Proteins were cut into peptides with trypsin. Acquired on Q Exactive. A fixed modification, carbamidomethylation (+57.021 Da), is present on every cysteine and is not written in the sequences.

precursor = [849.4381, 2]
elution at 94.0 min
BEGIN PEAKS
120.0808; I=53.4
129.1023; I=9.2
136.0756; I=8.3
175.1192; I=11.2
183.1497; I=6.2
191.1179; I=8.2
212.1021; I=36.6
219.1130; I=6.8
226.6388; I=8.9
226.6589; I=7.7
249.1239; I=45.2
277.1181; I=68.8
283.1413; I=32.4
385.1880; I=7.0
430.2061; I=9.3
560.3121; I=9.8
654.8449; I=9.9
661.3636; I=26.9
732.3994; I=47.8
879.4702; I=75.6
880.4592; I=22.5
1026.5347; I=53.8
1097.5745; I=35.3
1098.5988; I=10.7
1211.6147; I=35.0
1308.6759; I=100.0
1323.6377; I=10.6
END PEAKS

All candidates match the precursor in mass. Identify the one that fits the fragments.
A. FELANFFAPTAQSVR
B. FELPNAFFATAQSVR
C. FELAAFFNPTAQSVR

B.

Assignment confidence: secure
What each peak is: imm F at 120.0808 | y1 at 175.1192 | internal AF-CO at 191.1179 | internal PN at 212.1021 | internal AF at 219.1130 | a2 at 249.1239 | b2 at 277.1181 | internal PNA at 283.1413 | internal PNAF at 430.2061 | y5 at 560.3121 | y12(2+) at 654.8449 | y6 at 661.3636 | y7 at 732.3994 | y8 at 879.4702 | y9 at 1026.5347 | y10 at 1097.5745 | y11 at 1211.6147 | y12 at 1308.6759